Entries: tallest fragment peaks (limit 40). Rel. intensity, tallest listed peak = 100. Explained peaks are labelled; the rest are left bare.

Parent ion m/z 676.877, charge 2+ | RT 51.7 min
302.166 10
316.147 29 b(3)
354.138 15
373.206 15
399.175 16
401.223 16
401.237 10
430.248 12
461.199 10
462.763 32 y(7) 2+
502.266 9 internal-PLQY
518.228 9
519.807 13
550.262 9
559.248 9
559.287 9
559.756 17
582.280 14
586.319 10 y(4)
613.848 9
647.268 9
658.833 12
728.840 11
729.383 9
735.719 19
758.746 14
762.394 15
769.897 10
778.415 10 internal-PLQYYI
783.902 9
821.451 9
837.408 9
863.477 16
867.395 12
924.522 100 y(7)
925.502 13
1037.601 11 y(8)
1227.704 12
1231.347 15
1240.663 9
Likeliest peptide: ISDLPLQYYIK 90%
PTMs: none
Molecular formula: C65H101N13O18
Share of listed intensity explained: 34%
Observed mass: 1351.739 Da
Residues the ladder does not order: I1-D3, P5-Q7, Y8-K11

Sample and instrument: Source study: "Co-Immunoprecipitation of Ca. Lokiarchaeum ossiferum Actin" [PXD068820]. Sample source (organism): Candidatus Lokiarchaeum ossiferum. Cleavage enzyme: trypsin. The spectra were recorded on timsTOF HT.